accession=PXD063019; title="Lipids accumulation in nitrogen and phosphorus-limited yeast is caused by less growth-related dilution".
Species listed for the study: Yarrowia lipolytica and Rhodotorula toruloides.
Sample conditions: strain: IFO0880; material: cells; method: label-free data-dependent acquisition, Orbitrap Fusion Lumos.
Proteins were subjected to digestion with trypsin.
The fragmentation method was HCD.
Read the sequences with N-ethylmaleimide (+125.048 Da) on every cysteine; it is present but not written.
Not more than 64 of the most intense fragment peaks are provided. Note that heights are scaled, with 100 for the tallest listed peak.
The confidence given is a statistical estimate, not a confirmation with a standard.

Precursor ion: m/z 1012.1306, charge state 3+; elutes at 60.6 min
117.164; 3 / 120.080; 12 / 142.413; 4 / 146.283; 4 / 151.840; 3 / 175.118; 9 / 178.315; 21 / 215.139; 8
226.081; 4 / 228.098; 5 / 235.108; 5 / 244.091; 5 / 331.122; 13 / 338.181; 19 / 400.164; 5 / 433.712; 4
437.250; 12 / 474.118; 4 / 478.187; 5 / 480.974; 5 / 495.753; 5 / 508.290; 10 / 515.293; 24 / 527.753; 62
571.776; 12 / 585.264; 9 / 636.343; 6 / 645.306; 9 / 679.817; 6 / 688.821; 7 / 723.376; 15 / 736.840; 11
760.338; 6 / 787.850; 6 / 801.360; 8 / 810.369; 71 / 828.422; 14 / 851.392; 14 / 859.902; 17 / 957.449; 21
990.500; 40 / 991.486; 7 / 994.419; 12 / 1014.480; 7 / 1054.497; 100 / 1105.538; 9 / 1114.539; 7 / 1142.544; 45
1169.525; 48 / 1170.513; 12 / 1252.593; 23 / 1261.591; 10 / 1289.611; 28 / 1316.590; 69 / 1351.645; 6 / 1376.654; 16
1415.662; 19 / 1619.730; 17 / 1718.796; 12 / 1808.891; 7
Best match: SSALRPTDEGQFSNEVFDPSM(ox)SQAVYR 99%
Mods: oxidation on M21 | Molecular formula: C129H196N36O47S | Precursor mass error: -2.5 ppm | Explained intensity: 83% | Backbone bonds with an ion: 16 of 26 | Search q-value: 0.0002
Annotation: 175.118 is y1; 338.181 is y2; 437.250 is y3; 508.290 is y4; 636.343 is y5; 723.376 is y6; 1054.497 is y9; 527.753 is y9++; 1169.525 is y10; 585.264 is y10++; 1316.590 is y11; 1415.662 is y12; 515.293 is b5; 828.422 is b8; 1014.480 is b10; 1142.544 is b11; 571.776 is b11++; 1289.611 is b12; 645.306 is b12++; 1376.654 is b13; 688.821 is b13++; 1619.730 is b15; 810.369 is b15++; 1718.796 is b16; 859.902 is b16++; 990.500 is y9-CH4SO; 495.753 is y9-CH4SO++; 1252.593 is y11-CH4SO; 228.098 is b3-H2O; 679.817 is b13-H2O++; 736.840 is b14-H2O++; 801.360 is b15-H2O++; 851.392 is b16-NH3++; 226.081 is int NE-H2O; 235.108 is int FS; 244.091 is int NE; 331.122 is int SNE; 120.080 is Imm-F